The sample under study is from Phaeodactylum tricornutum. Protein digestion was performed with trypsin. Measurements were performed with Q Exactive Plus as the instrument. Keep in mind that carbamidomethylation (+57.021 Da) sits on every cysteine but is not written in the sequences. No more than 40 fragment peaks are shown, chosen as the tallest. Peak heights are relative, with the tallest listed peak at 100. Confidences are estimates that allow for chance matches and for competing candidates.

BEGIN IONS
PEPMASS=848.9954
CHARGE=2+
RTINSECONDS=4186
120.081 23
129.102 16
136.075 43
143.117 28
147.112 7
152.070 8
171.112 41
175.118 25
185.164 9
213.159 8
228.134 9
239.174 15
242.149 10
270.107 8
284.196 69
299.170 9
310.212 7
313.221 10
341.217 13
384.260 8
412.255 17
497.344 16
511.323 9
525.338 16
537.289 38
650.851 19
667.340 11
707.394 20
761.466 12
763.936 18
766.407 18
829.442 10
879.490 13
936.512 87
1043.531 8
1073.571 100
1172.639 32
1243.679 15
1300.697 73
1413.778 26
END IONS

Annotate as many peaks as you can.
| m/z | ion |
|---|---|
| 175.118 | y1 +R |
| 667.340 | y5 |
| 766.407 | y6 +V |
| 879.490 | y7 +I |
| 936.512 | y8 +G |
| 1073.571 | y9 +H |
| 537.289 | y9++ |
| 1172.639 | y10 +V |
| 1243.679 | y11 +A |
| 1300.697 | y12 +G |
| 650.851 | y12++ |
| 1413.778 | y13 +L |
| 707.394 | y13++ |
| 763.936 | y14++ +L |
| 171.112 | b2 +GI |
| 284.196 | b3 +L |
| 525.338 | b6 +LGA |
| 761.466 | b8 +VH |
| 143.117 | a2 |
| 497.344 | a6 |
| 185.164 | int IV-CO |
| 213.159 | int IV |
| 228.134 | int GAV |
| 242.149 | int LGA |
| 341.217 | int LGAV |
| 136.075 | immonium Y |

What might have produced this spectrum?
GILLGAVHGIVESLYR (99%)